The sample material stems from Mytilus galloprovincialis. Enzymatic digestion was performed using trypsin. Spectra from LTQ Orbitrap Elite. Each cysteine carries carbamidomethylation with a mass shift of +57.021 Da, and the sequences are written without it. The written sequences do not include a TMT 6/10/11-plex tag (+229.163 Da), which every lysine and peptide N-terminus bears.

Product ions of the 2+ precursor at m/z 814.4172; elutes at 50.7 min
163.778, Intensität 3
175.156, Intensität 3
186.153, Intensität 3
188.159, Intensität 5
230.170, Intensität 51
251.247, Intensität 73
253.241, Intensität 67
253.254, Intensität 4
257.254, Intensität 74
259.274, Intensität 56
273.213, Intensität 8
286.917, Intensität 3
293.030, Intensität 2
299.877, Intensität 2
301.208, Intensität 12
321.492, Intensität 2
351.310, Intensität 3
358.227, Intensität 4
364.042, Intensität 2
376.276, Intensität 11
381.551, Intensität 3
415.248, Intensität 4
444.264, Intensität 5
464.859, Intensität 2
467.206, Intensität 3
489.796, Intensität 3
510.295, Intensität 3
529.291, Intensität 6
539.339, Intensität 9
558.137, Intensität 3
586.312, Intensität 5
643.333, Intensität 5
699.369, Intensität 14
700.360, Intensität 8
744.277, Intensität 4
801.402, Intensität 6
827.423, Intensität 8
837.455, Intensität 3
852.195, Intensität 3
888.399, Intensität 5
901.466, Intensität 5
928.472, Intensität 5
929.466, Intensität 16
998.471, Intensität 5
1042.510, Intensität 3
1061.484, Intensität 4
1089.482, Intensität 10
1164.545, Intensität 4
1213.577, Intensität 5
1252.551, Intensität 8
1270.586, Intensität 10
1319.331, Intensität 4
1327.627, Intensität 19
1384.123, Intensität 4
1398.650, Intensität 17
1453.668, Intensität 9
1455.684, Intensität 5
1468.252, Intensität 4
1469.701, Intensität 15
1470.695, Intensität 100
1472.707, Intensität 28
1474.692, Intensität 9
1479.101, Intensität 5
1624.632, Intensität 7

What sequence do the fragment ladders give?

Precursor neutral mass is 1626.820 Da (m/z 814.4172, charge state 2+).

y series, C-terminal end first, starting from the mass of water plus a proton (19.018):
y1 376.276: +357.258 = K(+229.16)
y2 539.339: +163.063 = Y
y3 699.369: +160.030 = C(+57.02)
y4 827.423: +128.054 = Q
y5 928.472: +101.049 = T
y ion 1042.510: +114.038 = a mass that would fit N, or G + G
y ion 1213.577: +171.067 = possibly G + N
y ion 1270.586: +57.009 = G
y ion 1327.627: +57.041 = G
From the final y ion to the whole peptide (MH+): 300.20 = A with the terminal +229.16

b series read N-terminus first; origin at a proton (1.007):
b1 301.208: +300.201 = A with the terminal +229.16
b2 358.227: +57.019 = G
b3 415.248: +57.021 = G
b ion 529.291: +114.043 = a mass that would fit N, or G + G
b ion 586.312: +57.021 = G
b ion 643.333: +57.021 = G
b ion 700.360: +57.027 = G
b ion 801.402: +101.042 = T
b ion 929.466: +128.064 = Q
b ion 1089.482: +160.016 = C(+57.02)
b ion 1252.551: +163.069 = Y
Beyond the last b ion, up to the whole peptide (MH+, less water): 357.27 = K(+229.16)

Putting the steps together: AGG[gap 114.043]GGGTQCYK. This is not a full sequence.

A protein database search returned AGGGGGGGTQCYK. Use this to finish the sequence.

Gap 114.043 -> GG (114.043)
Calculated mass 1626.819 Da; observed 1626.820 Da.

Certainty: firm, 99%
Fragment annotation: 376.276 (y1) | 539.339 (y2) | 699.369 (y3) | 827.423 (y4) | 928.472 (y5) | 1042.510 (y7) | 1213.577 (y10) | 1270.586 (y11) | 1327.627 (y12) | 301.208 (b1) | 358.227 (b2) | 415.248 (b3) | 529.291 (b5) | 586.312 (b6) | 643.333 (b7) | 700.360 (b8) | 801.402 (b9) | 929.466 (b10) | 1089.482 (b11) | 1252.551 (b12) | 273.213 (a1) | 901.466 (a10) | 230.170 (whole tag)